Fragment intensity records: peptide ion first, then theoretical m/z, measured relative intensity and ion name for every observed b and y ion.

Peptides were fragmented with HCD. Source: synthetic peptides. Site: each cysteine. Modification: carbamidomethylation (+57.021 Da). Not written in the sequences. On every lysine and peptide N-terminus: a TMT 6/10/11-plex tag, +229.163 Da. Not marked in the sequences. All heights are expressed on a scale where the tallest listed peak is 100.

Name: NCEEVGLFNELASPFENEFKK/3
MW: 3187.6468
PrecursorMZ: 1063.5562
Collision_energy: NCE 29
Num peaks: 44
344.213 8 b1
367.270 5 y2++
376.276 20 y1
440.805 14 y3++
504.244 9 b2
505.326 4 y4++
562.347 24 y5++
626.869 8 y6++
633.286 14 b3
700.403 2 y7++
733.534 12 y2
748.929 100 y8++
762.329 36 b4
792.445 69 y9++
827.964 26 y10++
861.397 54 b5
880.602 18 y3
884.506 21 y11++
918.419 48 b6
949.027 8 y12++
1006.049 8 y13++
1009.645 11 y4
1031.503 79 b7
1079.583 16 y14++
1123.688 21 y5
1136.125 4 y15++
1164.636 20 y16++
1178.571 37 b8
1214.170 9 y17++
1252.730 13 y6
1278.691 7 y18++
1292.614 15 b9
1343.212 3 y19++
1399.799 10 y7
1407.196 9 b20++
1421.657 30 b10
1423.228 4 y20++
1496.851 79 y8
1534.741 17 b11
1583.883 40 y9
1605.778 20 b12
1654.921 23 y10
1692.810 20 b13
1768.005 6 y11

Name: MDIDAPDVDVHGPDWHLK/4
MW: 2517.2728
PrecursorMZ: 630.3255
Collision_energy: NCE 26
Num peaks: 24
313.713 14 y3++
376.276 40 y1
406.753 100 y4++
406.891 14 y8+++
439.914 25 y9+++
478.256 6 y10+++
489.360 33 y2
511.279 23 y11+++
512.792 12 y6++
541.303 47 y7++
581.972 45 y13+++
605.651 21 y14+++
609.833 51 y8++
659.367 11 y9++
704.349 36 b4
716.880 22 y10++
719.348 11 b11++
775.386 51 b5
823.928 14 y12++
853.898 73 b14++
872.454 18 y13++
946.938 10 b15++
987.465 13 b7
1201.561 10 b9

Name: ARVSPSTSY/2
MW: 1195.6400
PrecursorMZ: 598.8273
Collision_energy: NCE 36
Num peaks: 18
182.081 98 y1
269.113 93 y2
301.207 8 b1
322.208 31 b4++
370.161 8 y3
370.734 7 b5++
414.250 46 b6++
457.308 20 b2
464.774 61 b7++
508.290 100 b8++
554.246 27 y5
556.377 8 b3
641.278 7 y6
643.409 24 b4
827.494 32 b6
896.447 5 y8
928.541 29 b7
1015.573 19 b8

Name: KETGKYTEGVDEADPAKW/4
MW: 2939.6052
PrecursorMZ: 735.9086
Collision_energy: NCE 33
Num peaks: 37
205.097 5 y1
294.218 3 b1++
358.739 6 b2++
365.726 45 y4++
409.263 2 b3++
411.271 1 b5+++
423.240 3 y5++
465.625 2 b6+++
499.308 3 b7+++
542.322 15 b8+++
561.329 19 b9+++
562.355 36 y2
587.428 2 b1
594.352 15 b10+++
616.403 3 b5++
632.694 68 b11+++
675.708 42 b12+++
697.934 3 b6++
699.387 21 b13+++
716.471 2 b2
730.445 100 y4
737.730 98 b14+++
748.458 4 b7++
770.081 1 b15+++
793.760 2 b16+++
812.979 8 b8++
841.490 8 b9++
845.472 12 y5
891.024 5 b10++
912.846 1 b17+++
916.509 5 y6
948.538 12 b11++
1013.059 8 b12++
1045.552 3 y7
1048.578 4 b13++
1106.091 21 b14++
1160.578 2 y8

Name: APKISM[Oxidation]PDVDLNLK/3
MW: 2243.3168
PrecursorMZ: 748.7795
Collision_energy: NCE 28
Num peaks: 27
301.207 62 b1
302.205 5 y3++
376.276 50 y1
378.263 8 b3++
434.805 25 b4++
478.321 40 b5++
489.360 26 y2
551.838 94 b6++
571.835 22 y8++
603.403 41 y3
657.878 100 b8++
707.412 38 b9++
716.487 74 y4
755.518 3 b3
764.926 81 b10++
821.468 17 b11++
831.514 34 y5
868.602 4 b4
878.489 17 b12++
930.582 39 y6
935.031 8 b13++
955.634 4 b5
972.566 30 y13++
1045.609 30 y7
1102.669 7 b6
1142.662 28 y8
1376.729 3 y10

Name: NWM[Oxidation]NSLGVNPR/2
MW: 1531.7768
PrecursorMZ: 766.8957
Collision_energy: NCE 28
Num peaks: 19
175.119 20 y1
272.172 73 y2
344.213 100 b1
386.215 30 y3
485.283 6 y4
530.292 36 b2
542.305 25 y5
655.389 14 y6
677.328 11 b3
742.421 19 y7
791.371 8 b4
856.464 28 y8
878.403 9 b5
991.487 14 b6
1003.499 9 y9
1048.508 12 b7
1147.577 17 b8
1189.578 16 y10
1261.620 25 b9

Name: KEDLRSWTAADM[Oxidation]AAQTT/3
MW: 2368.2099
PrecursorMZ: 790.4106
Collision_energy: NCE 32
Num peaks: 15
120.066 15 y1
221.113 30 y2
349.172 8 y3
416.252 24 b3++
550.845 4 b5++
687.401 5 b7++
737.925 9 b8++
773.443 15 b9++
808.962 22 b10++
831.498 35 b3
866.475 100 b11++
939.993 47 b12++
975.511 57 b13++
1011.030 88 b14++
1075.059 35 b15++

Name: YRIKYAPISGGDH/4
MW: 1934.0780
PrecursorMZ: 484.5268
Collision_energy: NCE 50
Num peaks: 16
156.077 100 y1
271.104 10 y2
275.171 9 b2++
328.125 4 y3
340.564 2 b4+++
385.147 6 y4
393.234 7 b1
394.918 4 b5+++
418.597 5 b6+++
450.948 6 b7+++
472.179 9 y5
510.342 4 b4++
549.335 5 b2
591.874 6 b5++
627.392 2 b6++
662.419 7 b3

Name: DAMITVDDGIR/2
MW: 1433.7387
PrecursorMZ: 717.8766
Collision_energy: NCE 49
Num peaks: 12
175.119 100 y1
288.203 4 y2
345.197 55 b1
345.224 78 y3
416.234 84 b2
460.251 24 y4
547.275 70 b3
575.278 1 y5
660.359 20 b4
761.406 6 b5
775.394 2 y7
1090.556 1 y10

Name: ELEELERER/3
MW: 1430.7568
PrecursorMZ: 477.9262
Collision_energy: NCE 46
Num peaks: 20
175.119 61 y1
230.635 11 y3++
295.156 2 y4++
304.162 26 y2
351.698 12 y5++
359.213 100 b1
416.220 6 y6++
460.263 3 y3
472.297 54 b2
480.741 3 y7++
537.283 5 y8++
589.305 2 y4
601.339 47 b3
629.330 4 b8++
702.389 13 y5
730.382 20 b4
831.432 1 y6
843.466 3 b5
960.474 2 y7
1073.559 1 y8